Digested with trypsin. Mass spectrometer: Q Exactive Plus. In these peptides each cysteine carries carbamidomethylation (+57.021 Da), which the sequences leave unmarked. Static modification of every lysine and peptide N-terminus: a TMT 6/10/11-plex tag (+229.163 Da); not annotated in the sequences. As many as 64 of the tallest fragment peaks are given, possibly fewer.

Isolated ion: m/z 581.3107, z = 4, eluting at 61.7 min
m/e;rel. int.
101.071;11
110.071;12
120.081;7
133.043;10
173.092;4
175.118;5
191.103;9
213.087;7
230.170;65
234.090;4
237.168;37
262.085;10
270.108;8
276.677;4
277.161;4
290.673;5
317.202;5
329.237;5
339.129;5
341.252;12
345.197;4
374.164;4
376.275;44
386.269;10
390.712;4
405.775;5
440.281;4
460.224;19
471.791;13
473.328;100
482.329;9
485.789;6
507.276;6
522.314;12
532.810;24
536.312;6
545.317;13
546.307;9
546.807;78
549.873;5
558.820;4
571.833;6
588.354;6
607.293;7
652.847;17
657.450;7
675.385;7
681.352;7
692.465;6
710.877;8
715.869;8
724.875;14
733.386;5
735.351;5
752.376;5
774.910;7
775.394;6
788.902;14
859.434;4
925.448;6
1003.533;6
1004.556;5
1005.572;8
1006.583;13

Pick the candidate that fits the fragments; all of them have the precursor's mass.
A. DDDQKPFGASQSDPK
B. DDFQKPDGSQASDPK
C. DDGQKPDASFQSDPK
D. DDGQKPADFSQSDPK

B
b and y ions that find a matching peak: 10 for A, 15 for B, 8 for C and 8 for D.

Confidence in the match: very high
Fragment ions: 473.33 y2, 546.81 b5 2+, 230.17 cleaved tag, 376.28 y1, 237.17 y2 2+, 460.22 b2, 652.85 b7 2+, 724.88 b9 2+, 788.90 b10 2+, 101.07 immonium Q, 270.11 internal-PDG, 715.87 b9-H2O 2+, 213.09 internal-PD, 120.08 immonium F, 675.39 y4, 681.35 b8 2+, 607.29 b3, 925.45 b13 2+, 588.35 y3, 735.35 b4, 317.20 a1, 345.20 b1, 374.16 internal-SQAS